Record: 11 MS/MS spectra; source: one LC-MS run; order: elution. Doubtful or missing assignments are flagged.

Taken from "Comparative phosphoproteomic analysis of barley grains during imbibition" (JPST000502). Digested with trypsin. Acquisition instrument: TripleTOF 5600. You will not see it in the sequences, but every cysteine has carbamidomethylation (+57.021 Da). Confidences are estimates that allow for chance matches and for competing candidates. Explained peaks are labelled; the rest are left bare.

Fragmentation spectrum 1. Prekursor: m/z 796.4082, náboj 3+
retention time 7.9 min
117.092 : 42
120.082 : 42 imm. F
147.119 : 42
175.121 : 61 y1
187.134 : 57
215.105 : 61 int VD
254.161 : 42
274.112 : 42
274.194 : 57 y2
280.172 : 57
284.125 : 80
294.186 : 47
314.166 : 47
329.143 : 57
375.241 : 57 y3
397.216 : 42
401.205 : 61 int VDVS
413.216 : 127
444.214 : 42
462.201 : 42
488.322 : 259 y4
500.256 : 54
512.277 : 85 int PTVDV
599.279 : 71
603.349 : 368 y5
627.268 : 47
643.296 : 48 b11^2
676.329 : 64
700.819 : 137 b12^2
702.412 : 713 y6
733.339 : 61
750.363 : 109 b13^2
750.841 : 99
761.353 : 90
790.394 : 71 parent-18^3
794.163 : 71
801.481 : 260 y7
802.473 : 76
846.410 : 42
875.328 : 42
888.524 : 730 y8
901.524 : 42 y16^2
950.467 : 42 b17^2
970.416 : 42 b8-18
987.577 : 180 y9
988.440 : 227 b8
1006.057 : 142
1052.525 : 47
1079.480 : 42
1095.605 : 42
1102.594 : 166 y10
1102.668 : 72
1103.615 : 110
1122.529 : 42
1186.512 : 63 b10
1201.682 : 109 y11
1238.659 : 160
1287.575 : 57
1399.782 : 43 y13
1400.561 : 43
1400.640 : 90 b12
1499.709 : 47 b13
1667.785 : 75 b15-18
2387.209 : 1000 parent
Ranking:
1. LTGM[+15.9949]S[+79.9663]FRVPTVDVSVVDLTVR - 0.55
2. LT[+79.9663]GM[+15.9949]SFRVPTVDVSVVDLTVR - 0.45

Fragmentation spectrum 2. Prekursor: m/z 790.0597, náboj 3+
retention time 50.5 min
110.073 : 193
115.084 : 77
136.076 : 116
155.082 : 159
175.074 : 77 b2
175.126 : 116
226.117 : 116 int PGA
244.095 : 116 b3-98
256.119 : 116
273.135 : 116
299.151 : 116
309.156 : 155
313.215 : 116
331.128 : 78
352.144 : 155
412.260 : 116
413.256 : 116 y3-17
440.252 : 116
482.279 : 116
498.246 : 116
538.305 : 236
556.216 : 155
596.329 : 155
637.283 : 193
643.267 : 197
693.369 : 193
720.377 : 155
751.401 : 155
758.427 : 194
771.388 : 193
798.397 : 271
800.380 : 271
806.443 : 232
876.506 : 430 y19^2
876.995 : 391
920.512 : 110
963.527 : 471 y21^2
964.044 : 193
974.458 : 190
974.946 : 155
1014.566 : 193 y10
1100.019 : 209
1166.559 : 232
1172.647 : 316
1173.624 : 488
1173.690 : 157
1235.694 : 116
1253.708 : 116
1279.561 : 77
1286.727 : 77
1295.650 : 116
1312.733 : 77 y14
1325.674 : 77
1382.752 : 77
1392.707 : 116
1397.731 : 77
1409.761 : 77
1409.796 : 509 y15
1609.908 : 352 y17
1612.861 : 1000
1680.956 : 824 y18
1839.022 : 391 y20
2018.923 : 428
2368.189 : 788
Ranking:
1. SSS[+79.9663]TSSAASLPGAVAGVGGISNVRR - 0.25
2. S[+79.9663]SSTSSAASLPGAVAGVGGISNVRR - 0.25
3. SSST[+79.9663]SSAASLPGAVAGVGGISNVRR - 0.20
4. SS[+79.9663]STSSAASLPGAVAGVGGISNVRR - 0.15

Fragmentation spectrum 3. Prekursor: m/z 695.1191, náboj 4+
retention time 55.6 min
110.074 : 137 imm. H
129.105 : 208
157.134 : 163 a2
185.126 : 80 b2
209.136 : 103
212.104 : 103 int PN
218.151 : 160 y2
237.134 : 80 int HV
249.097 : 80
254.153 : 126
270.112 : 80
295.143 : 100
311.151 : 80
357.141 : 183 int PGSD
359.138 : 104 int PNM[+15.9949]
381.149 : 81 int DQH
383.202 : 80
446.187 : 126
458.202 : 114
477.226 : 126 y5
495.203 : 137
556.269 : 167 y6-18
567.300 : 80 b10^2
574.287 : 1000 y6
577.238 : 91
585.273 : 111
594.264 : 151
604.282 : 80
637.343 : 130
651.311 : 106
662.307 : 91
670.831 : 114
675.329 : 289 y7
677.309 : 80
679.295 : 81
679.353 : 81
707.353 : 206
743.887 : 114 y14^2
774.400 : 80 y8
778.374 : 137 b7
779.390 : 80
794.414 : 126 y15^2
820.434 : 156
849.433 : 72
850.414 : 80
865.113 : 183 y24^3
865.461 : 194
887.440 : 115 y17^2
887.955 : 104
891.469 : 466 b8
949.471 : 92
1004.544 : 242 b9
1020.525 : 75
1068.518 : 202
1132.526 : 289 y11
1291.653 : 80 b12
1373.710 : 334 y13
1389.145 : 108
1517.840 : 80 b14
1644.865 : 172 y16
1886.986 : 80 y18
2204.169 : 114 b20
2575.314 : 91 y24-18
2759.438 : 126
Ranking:
1. ALNDQHVLLEGTLLKPNM[+15.9949]VTPGSDAK - 0.99
Calculated monoisotopic mass: 2776.4429 Da; Bonds covered: 15 of 25; Order not fixed by the main ion series: A1-L2, N3-V7, P16-M18, G22-D24, A25-K26

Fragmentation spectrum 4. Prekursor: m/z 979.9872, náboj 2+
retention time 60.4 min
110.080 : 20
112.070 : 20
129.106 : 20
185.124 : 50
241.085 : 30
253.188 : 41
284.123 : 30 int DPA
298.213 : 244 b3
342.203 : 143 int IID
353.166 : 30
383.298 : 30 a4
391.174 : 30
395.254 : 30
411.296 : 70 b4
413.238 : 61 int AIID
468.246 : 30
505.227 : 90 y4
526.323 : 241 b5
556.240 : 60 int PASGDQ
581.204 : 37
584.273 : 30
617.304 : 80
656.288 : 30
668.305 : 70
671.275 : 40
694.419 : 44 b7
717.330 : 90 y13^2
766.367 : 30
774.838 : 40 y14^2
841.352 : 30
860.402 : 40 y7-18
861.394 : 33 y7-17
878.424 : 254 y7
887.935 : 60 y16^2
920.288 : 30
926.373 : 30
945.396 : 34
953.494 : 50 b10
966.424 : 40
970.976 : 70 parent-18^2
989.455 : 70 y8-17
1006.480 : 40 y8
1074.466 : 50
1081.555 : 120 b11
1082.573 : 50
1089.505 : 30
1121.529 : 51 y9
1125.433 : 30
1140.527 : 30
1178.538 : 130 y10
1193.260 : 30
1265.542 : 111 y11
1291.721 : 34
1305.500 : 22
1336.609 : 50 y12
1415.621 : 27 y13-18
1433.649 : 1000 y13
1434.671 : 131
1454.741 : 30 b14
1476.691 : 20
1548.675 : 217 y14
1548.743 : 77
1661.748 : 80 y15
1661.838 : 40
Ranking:
1. LAIIDPASGDQPLYNEDK - 0.99
Calculated monoisotopic mass: 1957.9633 Da; Bonds covered: 11 of 17; Order not fixed by the main ion series: L1-A2, P12-Y14, N15-K18

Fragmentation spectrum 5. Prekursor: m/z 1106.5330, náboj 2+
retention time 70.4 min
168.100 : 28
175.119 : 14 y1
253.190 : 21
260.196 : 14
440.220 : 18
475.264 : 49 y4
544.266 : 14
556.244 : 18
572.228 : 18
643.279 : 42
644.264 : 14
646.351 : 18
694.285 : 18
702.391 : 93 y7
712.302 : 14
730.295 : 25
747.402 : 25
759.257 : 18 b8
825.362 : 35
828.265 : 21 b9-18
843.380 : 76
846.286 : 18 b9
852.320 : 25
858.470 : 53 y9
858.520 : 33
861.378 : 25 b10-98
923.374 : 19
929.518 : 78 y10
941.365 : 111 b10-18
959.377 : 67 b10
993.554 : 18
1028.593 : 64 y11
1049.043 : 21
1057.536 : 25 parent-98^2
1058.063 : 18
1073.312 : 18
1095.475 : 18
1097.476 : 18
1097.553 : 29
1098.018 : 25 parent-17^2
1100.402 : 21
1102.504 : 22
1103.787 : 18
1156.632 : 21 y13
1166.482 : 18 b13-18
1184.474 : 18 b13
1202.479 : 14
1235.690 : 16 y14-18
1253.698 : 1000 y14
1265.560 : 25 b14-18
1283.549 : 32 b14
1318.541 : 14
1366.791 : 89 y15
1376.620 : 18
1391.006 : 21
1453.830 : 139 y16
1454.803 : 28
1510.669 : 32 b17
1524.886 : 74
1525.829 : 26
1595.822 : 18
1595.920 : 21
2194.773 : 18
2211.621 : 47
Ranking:
1. SSSTSS[+79.9663]AASLPGAVAGVGGISNVR - 0.25
2. SSSTS[+79.9663]SAASLPGAVAGVGGISNVR - 0.20
3. S[+79.9663]SSTSSAASLPGAVAGVGGISNVR - 0.15
4. SSST[+79.9663]SSAASLPGAVAGVGGISNVR - 0.10

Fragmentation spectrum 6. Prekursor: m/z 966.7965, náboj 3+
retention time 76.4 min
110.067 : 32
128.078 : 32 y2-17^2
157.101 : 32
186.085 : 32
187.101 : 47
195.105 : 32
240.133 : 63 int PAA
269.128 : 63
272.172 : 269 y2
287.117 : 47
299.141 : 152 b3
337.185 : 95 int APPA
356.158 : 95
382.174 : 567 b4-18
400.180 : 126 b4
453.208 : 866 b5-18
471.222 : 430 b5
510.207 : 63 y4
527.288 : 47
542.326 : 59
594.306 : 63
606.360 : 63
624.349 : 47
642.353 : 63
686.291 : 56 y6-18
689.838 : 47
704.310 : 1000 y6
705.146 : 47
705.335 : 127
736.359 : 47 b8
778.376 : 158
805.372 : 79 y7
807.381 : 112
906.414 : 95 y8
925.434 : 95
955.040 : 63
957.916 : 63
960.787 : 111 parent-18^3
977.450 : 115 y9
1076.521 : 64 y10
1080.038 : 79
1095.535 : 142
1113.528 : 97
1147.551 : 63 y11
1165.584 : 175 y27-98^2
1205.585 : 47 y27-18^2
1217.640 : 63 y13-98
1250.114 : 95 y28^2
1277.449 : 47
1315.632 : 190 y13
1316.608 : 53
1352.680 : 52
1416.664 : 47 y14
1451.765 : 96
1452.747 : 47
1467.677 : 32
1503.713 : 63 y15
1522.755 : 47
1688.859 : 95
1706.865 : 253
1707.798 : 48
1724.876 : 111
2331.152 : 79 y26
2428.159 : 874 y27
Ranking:
1. [+42.0106]-AQGTAPPAAGGGGGGVFSTPAAVATTPPGT[+79.9663]PR - 0.65
2. [+42.0106]-AQGTAPPAAGGGGGGVFSTPAAVATT[+79.9663]PPGTPR - 0.30

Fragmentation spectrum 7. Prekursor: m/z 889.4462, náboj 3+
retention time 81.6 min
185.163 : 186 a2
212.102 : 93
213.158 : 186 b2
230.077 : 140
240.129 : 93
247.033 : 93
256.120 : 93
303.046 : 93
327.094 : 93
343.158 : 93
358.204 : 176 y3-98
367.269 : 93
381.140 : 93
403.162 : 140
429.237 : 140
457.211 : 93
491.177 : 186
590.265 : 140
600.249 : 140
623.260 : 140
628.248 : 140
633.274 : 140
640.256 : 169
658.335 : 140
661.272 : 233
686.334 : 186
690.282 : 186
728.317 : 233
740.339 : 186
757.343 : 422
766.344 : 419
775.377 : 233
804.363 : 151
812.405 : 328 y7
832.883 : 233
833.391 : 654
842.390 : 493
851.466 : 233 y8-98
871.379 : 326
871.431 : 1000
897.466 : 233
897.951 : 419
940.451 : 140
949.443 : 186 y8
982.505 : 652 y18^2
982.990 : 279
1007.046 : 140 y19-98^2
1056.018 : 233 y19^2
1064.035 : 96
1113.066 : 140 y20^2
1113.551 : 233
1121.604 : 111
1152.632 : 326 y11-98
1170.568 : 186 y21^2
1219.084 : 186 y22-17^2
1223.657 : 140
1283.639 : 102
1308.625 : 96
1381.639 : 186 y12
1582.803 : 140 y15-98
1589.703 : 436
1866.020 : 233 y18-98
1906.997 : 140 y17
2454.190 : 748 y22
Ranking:
1. VINDNFGIIEGLMTTVHAITAT[+79.9663]QK - 0.75
2. VINDNFGIIEGLMTTVHAIT[+79.9663]ATQK - 0.25

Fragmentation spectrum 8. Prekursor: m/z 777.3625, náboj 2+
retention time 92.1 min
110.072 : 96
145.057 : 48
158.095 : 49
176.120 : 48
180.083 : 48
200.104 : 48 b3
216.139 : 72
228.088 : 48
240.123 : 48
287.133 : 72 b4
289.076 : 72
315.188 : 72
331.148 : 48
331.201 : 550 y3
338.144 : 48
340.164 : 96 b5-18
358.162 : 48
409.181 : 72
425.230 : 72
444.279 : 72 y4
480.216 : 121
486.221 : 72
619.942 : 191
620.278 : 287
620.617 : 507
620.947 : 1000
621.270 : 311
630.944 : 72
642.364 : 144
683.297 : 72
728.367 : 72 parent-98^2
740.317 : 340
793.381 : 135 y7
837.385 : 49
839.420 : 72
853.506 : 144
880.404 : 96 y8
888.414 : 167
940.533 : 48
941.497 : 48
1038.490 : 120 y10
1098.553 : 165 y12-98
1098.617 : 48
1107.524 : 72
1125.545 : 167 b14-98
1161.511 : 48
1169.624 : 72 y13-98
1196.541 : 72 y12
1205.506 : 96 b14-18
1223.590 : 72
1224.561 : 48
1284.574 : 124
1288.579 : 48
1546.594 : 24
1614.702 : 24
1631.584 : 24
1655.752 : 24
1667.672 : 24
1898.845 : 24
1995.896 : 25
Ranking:
1. GAASASASASAPT[+79.9663]LPSK - 0.85
2. GAASASASAS[+79.9663]APTLPSK - 0.15
Calculated monoisotopic mass: 1552.7134 Da; Bonds covered: 8 of 16; Order not fixed by the main ion series: G1-A3, S6-A7, S8-A9, A11-T13, P15-K17

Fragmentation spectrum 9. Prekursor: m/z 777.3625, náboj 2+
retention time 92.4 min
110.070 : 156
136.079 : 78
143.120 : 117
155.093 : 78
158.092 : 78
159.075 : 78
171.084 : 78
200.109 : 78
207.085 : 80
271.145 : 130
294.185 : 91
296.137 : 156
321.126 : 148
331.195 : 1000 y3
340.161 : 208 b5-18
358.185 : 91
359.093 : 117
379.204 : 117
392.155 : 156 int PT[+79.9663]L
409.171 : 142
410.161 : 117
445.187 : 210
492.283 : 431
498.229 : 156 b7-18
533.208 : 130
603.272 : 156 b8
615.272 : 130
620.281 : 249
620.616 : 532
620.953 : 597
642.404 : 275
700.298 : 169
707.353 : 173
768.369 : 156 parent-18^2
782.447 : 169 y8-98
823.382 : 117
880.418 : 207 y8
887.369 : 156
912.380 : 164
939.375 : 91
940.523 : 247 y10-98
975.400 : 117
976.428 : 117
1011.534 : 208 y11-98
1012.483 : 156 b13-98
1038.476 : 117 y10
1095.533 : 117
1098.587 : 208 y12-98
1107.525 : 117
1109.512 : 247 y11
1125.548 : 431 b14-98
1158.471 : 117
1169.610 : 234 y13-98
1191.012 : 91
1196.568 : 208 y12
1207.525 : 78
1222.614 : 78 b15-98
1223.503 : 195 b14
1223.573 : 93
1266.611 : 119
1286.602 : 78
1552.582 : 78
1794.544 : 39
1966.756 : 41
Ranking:
1. GAASASASASAPT[+79.9663]LPSK - 0.60
2. GAASASASAS[+79.9663]APTLPSK - 0.40

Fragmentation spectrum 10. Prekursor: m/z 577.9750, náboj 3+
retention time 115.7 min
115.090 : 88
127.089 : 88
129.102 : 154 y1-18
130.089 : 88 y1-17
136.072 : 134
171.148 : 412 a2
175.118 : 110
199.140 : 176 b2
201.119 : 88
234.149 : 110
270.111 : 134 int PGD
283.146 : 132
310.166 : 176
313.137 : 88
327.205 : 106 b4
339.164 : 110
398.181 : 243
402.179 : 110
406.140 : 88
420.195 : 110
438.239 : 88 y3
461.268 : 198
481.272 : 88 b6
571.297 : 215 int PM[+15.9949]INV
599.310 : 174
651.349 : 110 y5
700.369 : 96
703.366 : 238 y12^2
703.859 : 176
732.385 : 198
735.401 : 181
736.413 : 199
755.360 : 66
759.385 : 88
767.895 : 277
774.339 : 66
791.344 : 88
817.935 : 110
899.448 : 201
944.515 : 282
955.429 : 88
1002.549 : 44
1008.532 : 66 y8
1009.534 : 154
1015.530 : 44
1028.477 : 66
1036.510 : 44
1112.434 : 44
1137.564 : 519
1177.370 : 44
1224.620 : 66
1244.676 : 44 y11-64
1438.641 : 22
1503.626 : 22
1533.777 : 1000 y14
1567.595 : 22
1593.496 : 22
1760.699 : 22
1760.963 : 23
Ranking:
1. VVAGPGDKPM[+15.9949]INVQYK - 0.90
Calculated monoisotopic mass: 1730.9025 Da; Bonds covered: 6 of 15; Order not fixed by the main ion series: A3-G4, P5-G6, D7-K8, P9-I11, N12-V13, Q14-K16

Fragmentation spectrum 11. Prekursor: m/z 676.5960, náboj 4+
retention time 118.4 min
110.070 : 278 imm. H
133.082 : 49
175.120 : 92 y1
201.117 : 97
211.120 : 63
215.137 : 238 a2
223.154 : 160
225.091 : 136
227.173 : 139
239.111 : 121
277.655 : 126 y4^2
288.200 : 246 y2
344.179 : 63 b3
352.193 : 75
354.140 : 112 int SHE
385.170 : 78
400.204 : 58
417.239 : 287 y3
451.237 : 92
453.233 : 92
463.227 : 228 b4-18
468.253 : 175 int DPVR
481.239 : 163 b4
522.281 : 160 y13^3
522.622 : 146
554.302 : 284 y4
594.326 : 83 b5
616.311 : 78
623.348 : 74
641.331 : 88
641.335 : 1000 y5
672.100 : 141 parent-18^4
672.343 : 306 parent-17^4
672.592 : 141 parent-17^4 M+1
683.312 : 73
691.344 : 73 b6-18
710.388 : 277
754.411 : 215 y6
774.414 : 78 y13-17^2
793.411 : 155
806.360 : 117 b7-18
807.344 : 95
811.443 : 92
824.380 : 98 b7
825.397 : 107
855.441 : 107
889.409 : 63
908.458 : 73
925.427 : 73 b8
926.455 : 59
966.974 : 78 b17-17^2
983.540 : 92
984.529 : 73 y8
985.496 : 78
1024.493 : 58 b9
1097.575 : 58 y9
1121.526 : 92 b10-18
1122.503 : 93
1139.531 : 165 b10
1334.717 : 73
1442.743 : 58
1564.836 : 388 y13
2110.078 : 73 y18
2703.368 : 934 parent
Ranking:
1. EITHIDDTVDPVRDLETISHELR - 0.99
Calculated monoisotopic mass: 2702.3511 Da; Bonds covered: 15 of 22; Order not fixed by the main ion series: E1-T3, P11-D14, E16-T17